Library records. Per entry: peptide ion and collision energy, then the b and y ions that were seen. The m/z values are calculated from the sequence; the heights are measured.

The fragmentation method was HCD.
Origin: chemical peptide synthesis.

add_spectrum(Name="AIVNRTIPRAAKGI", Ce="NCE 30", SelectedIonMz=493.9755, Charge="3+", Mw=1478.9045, x=np.array([646.401, 648.399, 674.912, 189.123, 132.102, 712.446, 185.128, 554.341, 704.941, 655.389, 598.865, 511.317, 582.354, 328.198, 356.727, 768.473, 317.218, 284.197, 459.293, 546.835]), int=np.array([100, 96, 41, 26, 22, 20, 16, 14, 14, 12, 8, 7, 7, 5, 4, 4, 3, 1, 1, 1]), assignment=["b12++", "y12++", "b13++", "y2+", "y1+", "y7+", "b2+", "b5+", "y13++", "b6+", "y11++", "b9++", "b11++", "b6++", "y7++", "b7+", "y3+", "b3+", "y5+", "b10++"])

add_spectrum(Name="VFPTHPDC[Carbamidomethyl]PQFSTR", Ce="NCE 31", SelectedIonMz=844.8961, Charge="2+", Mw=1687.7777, x=np.array([1107.489, 721.828, 622.777, 895.409, 795.362, 1442.648, 582.303, 1244.548, 247.144, 735.378, 1010.436, 1345.595, 175.119, 554.248, 510.267, 673.301, 344.197, 363.199, 794.383, 954.414]), int=np.array([100, 69, 22, 22, 14, 11, 8, 8, 7, 6, 6, 5, 4, 4, 3, 3, 2, 2, 2, 2]), assignment=["y9+", "y12++", "y10++", "y7+", "y13++", "y12+", "b5+", "y10+", "b2+", "y6+", "y8+", "y11+", "y1+", "y9++", "y4+", "y11++", "b3+", "y3+", "b7+", "b8+"])

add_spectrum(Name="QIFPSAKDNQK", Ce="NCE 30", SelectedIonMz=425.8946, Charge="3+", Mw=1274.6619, x=np.array([444.235, 790.405, 517.767, 395.706, 147.113, 504.241, 389.218, 703.373, 632.336, 887.458, 352.190, 275.171, 316.672, 573.303, 242.150, 501.256]), int=np.array([100, 31, 28, 23, 21, 19, 14, 14, 12, 11, 3, 2, 2, 2, 1, 1]), assignment=["b8++", "y7+", "y9++", "y7++", "y1+", "y4+", "b3+", "y6+", "y5+", "y8+", "y6++", "y2+", "y5++", "b5+", "b2+", "b9++"])

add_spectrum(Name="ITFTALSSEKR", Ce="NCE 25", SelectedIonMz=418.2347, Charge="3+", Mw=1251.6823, x=np.array([519.783, 570.306, 446.248, 606.321, 215.139, 790.442, 395.725, 719.405, 891.489, 303.214, 519.289, 360.206, 175.119, 303.664, 432.257, 534.292]), int=np.array([100, 85, 47, 39, 26, 24, 21, 19, 18, 11, 11, 7, 5, 3, 2, 2]), assignment=["y9++", "y10++", "y8++", "y5+", "b2+", "y7+", "y7++", "y6+", "y8+", "y2+", "y4+", "y6++", "y1+", "y5++", "y3+", "b5+"])

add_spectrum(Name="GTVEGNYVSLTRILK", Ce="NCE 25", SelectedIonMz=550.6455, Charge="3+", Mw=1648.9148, x=np.array([696.896, 746.430, 632.375, 159.076, 830.546, 603.864, 387.187, 147.113, 258.145, 546.842, 929.614, 260.197, 415.777, 630.430]), int=np.array([100, 73, 63, 10, 7, 4, 3, 2, 2, 2, 2, 1, 1, 1]), assignment=["y12++", "y13++", "y11++", "b2+", "y7+", "y10++", "b4+", "y1+", "b3+", "y9++", "y8+", "y2+", "y7++", "y5+"])

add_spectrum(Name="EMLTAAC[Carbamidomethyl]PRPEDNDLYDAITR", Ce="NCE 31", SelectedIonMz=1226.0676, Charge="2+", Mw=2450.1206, x=np.array([460.288, 851.462, 1080.532, 1371.603, 1991.847, 1600.673, 1161.546, 1421.654, 175.119, 837.908, 1195.559, 1256.576, 261.090, 575.315, 1030.481, 1039.484, 988.960, 546.259, 617.296, 966.489, 1485.646, 1876.820, 276.167, 374.174]), int=np.array([100, 52, 46, 46, 46, 40, 35, 22, 19, 15, 15, 13, 9, 7, 7, 7, 6, 5, 5, 5, 5, 5, 4, 4]), assignment=["y4+", "y7+", "y9+", "b12+", "b17+", "b14+", "y20++", "y12+", "y1+", "y14++", "y10+", "b11+", "b2+", "y5+", "b9+", "y18++", "y17++", "b5+", "b6+", "y8+", "b13+", "b16+", "y2+", "b3+"])

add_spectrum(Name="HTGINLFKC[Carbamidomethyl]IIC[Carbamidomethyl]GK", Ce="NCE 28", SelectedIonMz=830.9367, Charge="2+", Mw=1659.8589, x=np.array([364.165, 762.407, 239.114, 1422.760, 1297.708, 409.219, 711.883, 477.249, 878.459, 1252.654, 750.364, 783.415, 1184.625, 1025.527, 204.134, 729.373, 757.884, 1138.611, 636.346, 147.113, 523.262, 590.333, 592.816, 649.358, 911.510, 1071.540, 1365.738, 296.135]), int=np.array([100, 84, 72, 72, 48, 40, 40, 36, 36, 36, 32, 32, 32, 28, 24, 24, 24, 24, 20, 16, 16, 16, 12, 12, 12, 12, 12, 8]), assignment=["y3+", "y13++", "b2+", "y12+", "b11+", "b4+", "y12++", "y4+", "y7+", "y10+", "y6+", "b7+", "b10+", "y8+", "y2+", "b12++", "b13++", "y9+", "b6+", "y1+", "b5+", "y5+", "b10++", "b11++", "b8+", "b9+", "y11+", "b3+"])

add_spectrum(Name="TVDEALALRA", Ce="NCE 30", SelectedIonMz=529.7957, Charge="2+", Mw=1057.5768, x=np.array([858.468, 201.123, 543.361, 614.398, 430.277, 743.441, 316.150, 359.240, 246.156, 445.193, 957.536]), int=np.array([100, 42, 25, 25, 22, 18, 13, 8, 5, 3, 2]), assignment=["y8+", "b2+", "y5+", "y6+", "y4+", "y7+", "b3+", "y3+", "y2+", "b4+", "y9+"])

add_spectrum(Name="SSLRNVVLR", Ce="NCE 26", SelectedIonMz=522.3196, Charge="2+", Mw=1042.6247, x=np.array([175.119, 869.520, 756.436, 600.383, 657.368, 387.271, 444.257, 288.203, 486.340, 175.071, 435.288, 329.188, 378.722, 558.299]), int=np.array([100, 83, 49, 25, 20, 15, 12, 9, 7, 4, 4, 3, 3, 3]), assignment=["y1+", "b8+", "b7+", "y5+", "b6+", "y3+", "b4+", "y2+", "y4+", "b2+", "y7++", "b6++", "b7++", "b5+"])